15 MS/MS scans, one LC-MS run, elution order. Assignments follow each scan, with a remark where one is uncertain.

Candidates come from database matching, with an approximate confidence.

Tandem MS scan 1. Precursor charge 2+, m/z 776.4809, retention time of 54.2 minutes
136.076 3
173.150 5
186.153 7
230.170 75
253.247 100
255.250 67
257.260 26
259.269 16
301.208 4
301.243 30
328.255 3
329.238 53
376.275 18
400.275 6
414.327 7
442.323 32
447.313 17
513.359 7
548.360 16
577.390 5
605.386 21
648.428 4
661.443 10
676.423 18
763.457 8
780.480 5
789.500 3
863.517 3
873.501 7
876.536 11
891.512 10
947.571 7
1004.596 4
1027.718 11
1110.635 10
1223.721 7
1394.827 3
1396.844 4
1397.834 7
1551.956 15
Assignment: [+229.1629]-VIYASQLTAK[+229.1629]
Reliability: 99%
What each peak is: tag ion (230.17) | b1 (329.24) | b2 (442.32) | a1 (301.24) | b3 (605.39) | b4 (676.42) | y1 (376.28) | y2 (447.31) | y3 (548.36) | p (1551.96) | y6 (876.54) | y4 (661.44) | b6 (891.51) | y8 (1110.64) | b5 (763.46) | a2 (414.33) | y7 (947.57) | y9 (1223.72) | b6-H2O (873.50) | a3 (577.39) | b7 (1004.60) | a4 (648.43) | Y immonium (136.08) | y5 (789.50) | a6 (863.52)

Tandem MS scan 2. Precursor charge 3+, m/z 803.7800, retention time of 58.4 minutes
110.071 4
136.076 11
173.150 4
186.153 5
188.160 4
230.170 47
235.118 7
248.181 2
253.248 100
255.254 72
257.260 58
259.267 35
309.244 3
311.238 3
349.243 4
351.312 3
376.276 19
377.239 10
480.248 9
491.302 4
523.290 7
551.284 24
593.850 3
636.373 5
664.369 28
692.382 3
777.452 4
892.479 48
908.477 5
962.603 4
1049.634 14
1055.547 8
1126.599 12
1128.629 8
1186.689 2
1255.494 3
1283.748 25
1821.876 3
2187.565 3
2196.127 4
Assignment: [+229.1629]-FCALIDYAPHSNK[+229.1629]DK[+229.1629]
Reliability: 90%
What each peak is: b6 (892.48) | tag ion (230.17) | b4 (664.37) | y7 (1283.75) | b3 (551.28) | y1 (376.28) | y5 (1049.63) | Y immonium (136.08) | b1 (377.24) | b2 (480.25) | b7 (1055.55) | a3 (523.29) | a4 (636.37) | int(PHSNK[+229.1629]D) (908.48) | a1 (349.24) | H immonium (110.07) | b5 (777.45) | y4 (962.60) | y2 (491.30) | y6++ (593.85) | y6 (1186.69)

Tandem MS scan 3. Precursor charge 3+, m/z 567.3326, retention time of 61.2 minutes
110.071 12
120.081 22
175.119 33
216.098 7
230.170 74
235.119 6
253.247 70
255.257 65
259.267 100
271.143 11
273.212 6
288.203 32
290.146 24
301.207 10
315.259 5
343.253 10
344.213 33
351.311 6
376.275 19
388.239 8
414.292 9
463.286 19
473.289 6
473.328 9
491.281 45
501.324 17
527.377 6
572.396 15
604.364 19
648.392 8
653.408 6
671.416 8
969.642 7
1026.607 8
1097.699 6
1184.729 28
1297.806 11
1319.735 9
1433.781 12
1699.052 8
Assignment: [+229.1629]-TGLFTSPHLIDIR with an M+1 precursor
Reliability: 60%
Also possible: something else 40%
What each peak is: tag ion (230.17) | y1 (175.12) | y2 (288.20) | F immonium (120.08) | b3 (501.32) | H immonium (110.07) | a3 (473.33) | b2 (388.24) | b4 (648.39)

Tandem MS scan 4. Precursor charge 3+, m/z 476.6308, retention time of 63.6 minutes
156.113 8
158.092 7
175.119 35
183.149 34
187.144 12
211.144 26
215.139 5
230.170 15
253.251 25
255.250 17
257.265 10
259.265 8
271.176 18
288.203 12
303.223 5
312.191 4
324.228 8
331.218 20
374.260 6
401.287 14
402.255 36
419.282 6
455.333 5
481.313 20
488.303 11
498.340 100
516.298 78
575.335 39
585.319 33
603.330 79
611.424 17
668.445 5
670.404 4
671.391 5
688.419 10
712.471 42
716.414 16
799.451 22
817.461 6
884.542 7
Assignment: unknown

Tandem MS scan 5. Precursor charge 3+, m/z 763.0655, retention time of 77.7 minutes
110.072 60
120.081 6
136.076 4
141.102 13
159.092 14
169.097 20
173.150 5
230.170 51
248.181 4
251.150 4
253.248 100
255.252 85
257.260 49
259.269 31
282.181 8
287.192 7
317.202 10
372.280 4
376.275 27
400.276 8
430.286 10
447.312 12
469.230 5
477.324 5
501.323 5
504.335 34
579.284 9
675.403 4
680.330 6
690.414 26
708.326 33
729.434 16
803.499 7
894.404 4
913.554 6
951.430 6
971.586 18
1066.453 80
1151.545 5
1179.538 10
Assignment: [+229.1629]-SLC[+45.9877]EWGDLHPALWGAK[+229.1629]
Reliability: 90%
What each peak is: b7 (1066.45) | H immonium (110.07) | tag ion (230.17) | y3 (504.34) | b4 (708.33) | y1 (376.28) | y4 (690.41) | int(PA) (169.10) | y7 (971.59) | W immonium (159.09) | int(PA-CO) (141.10) | y2 (447.31) | b2 (430.29) | b8 (1179.54) | b1 (317.20) | b3 (579.28) | int(PAL) (282.18) | y5 (803.50) | b6 (951.43) | a4 (680.33) | a8 (1151.55) | int(LH) (251.15) | b5 (894.40)

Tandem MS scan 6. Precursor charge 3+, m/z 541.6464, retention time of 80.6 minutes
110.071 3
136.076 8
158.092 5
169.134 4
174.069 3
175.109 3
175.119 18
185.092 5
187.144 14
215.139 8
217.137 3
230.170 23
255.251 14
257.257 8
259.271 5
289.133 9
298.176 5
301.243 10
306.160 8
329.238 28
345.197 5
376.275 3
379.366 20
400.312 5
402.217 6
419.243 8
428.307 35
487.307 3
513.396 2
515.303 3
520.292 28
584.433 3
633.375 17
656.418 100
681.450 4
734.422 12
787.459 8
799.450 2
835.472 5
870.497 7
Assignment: [+229.1629]-VVLDMTTLTIMR with an M+1 precursor
Reliability: 99%
What each peak is: b4 (656.42) | b2 (428.31) | b1 (329.24) | y4 (520.29) | tag ion (230.17) | y1 (175.12) | y5 (633.38) | int(TL-CO) (187.14) | y6 (734.42) | a1 (301.24) | y2-NH3 (289.13) | b5 (787.46) | int(TL) (215.14) | y3 (419.24) | y2 (306.16) | b6-H2O (870.50) | y3-NH3 (402.22) | y1-NH3 (158.09) | y7 (835.47) | a2 (400.31) | a3 (513.40)

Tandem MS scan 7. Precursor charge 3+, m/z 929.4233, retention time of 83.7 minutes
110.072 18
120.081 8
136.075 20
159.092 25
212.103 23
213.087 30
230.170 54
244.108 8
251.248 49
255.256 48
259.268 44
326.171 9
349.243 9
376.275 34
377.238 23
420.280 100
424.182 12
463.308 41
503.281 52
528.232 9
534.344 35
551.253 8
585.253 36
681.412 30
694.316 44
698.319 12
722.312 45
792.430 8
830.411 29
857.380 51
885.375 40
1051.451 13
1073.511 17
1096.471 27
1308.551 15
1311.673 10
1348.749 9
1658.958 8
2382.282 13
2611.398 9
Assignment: [+229.1629]-FC[+47.9847]GHYPNPDIEYGWC[+45.9877]FASK[+229.1629]
Reliability: 40%
Also possible: something else 60%
What each peak is: tag ion (230.17) | b12++ (857.38) | b4 (722.31) | a4 (694.32) | y2 (463.31) | b5 (885.38) | b3 (585.25) | y3 (534.34) | y1 (376.28) | int(PD) (213.09) | y4 (681.41) | y5 (830.41) | b7 (1096.47) | W immonium (159.09) | b1 (377.24) | int(PN) (212.10) | Y immonium (136.08) | H immonium (110.07) | y7 (1073.51) | b9 (1308.55) | int(PNPD) (424.18) | int(PDI) (326.17) | b2 (528.23) | a1 (349.24) | int(GW) (244.11) | F immonium (120.08)

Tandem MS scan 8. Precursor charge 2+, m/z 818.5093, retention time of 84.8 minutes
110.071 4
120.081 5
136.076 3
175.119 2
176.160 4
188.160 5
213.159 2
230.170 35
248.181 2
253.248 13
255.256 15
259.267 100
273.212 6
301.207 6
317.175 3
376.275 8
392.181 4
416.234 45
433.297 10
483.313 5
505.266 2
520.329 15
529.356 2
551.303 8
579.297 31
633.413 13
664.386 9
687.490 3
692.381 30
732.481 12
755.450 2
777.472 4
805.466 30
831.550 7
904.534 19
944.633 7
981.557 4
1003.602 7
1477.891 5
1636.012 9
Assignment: [+229.1629]-ADYILVVLSGK[+229.1629]
Reliability: 99%
What each peak is: b2 (416.23) | tag ion (230.17) | b3 (579.30) | b5 (805.47) | b4 (692.38) | b6 (904.53) | y3 (520.33) | y4 (633.41) | y5 (732.48) | y2 (433.30) | p (1636.01) | a4 (664.39) | y1 (376.28) | a3 (551.30) | b7 (1003.60) | y7 (944.63) | y6 (831.55) | b1 (301.21) | a1 (273.21) | a5 (777.47) | int(DYI) (392.18) | Y immonium (136.08) | int(LV) (213.16) | int(DYIL) (505.27)

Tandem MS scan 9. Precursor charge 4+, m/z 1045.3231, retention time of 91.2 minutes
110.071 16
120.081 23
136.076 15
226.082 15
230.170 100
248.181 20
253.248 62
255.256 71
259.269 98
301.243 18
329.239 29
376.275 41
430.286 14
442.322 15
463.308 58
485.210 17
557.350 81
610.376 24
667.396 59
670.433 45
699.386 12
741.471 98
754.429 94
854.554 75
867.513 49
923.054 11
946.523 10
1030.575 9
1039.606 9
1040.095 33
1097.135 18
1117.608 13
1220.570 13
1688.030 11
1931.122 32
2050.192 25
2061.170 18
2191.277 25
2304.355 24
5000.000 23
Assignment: none found

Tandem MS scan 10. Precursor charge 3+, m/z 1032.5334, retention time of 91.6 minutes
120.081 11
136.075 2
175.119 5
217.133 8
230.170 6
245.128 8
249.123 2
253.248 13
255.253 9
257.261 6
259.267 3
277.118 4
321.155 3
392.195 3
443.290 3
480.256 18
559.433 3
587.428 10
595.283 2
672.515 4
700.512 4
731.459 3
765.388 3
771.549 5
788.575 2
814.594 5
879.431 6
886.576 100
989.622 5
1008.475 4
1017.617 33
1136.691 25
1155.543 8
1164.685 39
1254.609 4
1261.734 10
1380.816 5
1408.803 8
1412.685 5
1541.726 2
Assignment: not identified

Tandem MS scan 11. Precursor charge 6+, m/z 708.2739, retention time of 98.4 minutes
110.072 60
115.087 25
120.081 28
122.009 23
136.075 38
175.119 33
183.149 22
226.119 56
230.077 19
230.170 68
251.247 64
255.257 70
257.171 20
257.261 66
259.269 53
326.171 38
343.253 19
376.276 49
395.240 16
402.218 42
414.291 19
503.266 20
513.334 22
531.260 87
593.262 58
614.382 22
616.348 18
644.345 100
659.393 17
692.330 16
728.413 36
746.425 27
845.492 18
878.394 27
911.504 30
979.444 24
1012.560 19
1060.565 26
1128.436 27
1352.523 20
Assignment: [+229.1629]-C[+45.9877]VDVGETC[+45.9877]HSAC[+45.9877]DSC[+45.9877]IC[+45.9877]ALSYPPQC[+45.9877]QC[+45.9877]FDTHK[+229.1629] with an M+1 precursor
Reliability: 80%
Also possible: something else 20%
What each peak is: tag ion (230.17) | H immonium (110.07) | b3 (593.26) | y1 (376.28) | Y immonium (136.08) | F immonium (120.08) | b6 (878.39) | b8 (1128.44) | b7 (979.44) | y3 (614.38) | y2 (513.33) | y2++ (257.17) | b10 (1352.52) | b4 (692.33)

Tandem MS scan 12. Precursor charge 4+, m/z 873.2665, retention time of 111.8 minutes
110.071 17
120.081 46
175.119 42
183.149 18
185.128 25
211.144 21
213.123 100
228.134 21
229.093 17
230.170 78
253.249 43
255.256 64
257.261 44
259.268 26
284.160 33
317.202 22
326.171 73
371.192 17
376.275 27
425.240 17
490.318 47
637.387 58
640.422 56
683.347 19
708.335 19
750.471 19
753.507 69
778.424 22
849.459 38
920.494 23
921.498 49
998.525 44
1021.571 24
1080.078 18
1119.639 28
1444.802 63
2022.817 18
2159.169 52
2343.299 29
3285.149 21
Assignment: [+229.1629]-SPLLIFDDADVDK[+229.1629]AAELALIGILFNK[+229.1629] with an M+1 precursor
Reliability: 90%
What each peak is: tag ion (230.17) | b5 (753.51) | y3 (637.39) | b4 (640.42) | b16 (2159.17) | y2 (490.32) | F immonium (120.08) | b18 (2343.30) | y1 (376.28) | b1 (317.20) | y4 (750.47) | b16++ (1080.08)

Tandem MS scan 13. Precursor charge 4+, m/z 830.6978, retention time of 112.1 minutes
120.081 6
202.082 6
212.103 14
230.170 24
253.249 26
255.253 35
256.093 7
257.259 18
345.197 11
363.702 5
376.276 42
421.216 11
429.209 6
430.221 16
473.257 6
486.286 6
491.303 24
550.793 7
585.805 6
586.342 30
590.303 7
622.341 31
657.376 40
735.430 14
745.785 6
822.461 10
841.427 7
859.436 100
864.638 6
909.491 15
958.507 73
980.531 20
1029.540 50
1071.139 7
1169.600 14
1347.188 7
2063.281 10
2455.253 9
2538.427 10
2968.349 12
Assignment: [+229.1629]-N[+0.9840]AGIASDVAASALVGASNVVGTAIASSLMDK[+229.1629]
Reliability: 90%
What each peak is: b7 (859.44) | b8 (958.51) | b9 (1029.54) | y1 (376.28) | b5 (657.38) | y3 (622.34) | b4 (586.34) | y2 (491.30) | tag ion (230.17) | y7 (980.53) | y6 (909.49) | y4 (735.43) | b11-H2O (1169.60) | b1 (345.20) | y5 (822.46) | b7-H2O (841.43) | int(SN) (202.08) | b3 (473.26)

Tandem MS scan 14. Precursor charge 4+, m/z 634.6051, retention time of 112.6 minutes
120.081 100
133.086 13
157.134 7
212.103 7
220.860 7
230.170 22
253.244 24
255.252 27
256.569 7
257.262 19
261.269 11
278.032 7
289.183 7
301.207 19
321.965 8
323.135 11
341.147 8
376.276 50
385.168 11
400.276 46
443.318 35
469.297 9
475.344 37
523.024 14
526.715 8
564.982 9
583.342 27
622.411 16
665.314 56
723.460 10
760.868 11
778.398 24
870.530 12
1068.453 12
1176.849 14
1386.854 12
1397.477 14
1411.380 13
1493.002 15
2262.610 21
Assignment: [+229.1629]-AVC[+45.9877]NLFALEGATVVFTFVK[+229.1629] with an M+2 precursor
Reliability: 75%
Also possible: [+229.1629]-AVC[+45.9877]N[+0.9840]LFALEGATVVFTFVK[+229.1629] with an M+1 precursor 15%
What each peak is (first sequence): F immonium (120.08) | y1 (376.28) | b2 (400.28) | y2 (475.34) | tag ion (230.17) | b1 (301.21) | y3 (622.41) | y5 (870.53) | y4 (723.46)

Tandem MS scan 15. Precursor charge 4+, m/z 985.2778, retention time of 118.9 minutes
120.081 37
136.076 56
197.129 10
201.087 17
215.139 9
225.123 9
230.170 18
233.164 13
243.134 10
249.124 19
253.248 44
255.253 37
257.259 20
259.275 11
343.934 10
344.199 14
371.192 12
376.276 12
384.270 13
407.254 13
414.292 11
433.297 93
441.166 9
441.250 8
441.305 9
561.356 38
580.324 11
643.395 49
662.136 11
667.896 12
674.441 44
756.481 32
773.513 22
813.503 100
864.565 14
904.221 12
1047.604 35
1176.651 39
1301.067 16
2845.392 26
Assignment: [+229.1629]-ALQTLGYAELTFEDFFTLFLEQLEDVIQGK[+229.1629] with an M+1 precursor
Reliability: 80%
Also possible: [+229.1629]-ALQTLGYAELTFEDFFTLFLEQ[+0.9840]LEDVIQGK[+229.1629] 10%
What each peak is (first sequence): b6 (813.50) | y2 (433.30) | Y immonium (136.08) | b4 (643.40) | y4 (674.44) | b9 (1176.65) | y3 (561.36) | F immonium (120.08) | b8 (1047.60) | b5 (756.48) | y5 (773.51) | int(TF) (249.12) | tag ion (230.17) | int(AE) (201.09) | int(LEQ) (371.19) | y1 (376.28) | b2 (414.29) | int(TL-H2O) (197.13) | int(EL) (243.13) | int(EL-H2O) (225.12) | int(TL) (215.14)

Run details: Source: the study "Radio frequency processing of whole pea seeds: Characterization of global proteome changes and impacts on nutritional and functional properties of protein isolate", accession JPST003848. The sample analysed here came from Lathyrus oleraceus subsp. oleraceus. Experimental condition: material: seed protein isolate. Digestion: trypsin. Instrument of acquisition: Q Exactive.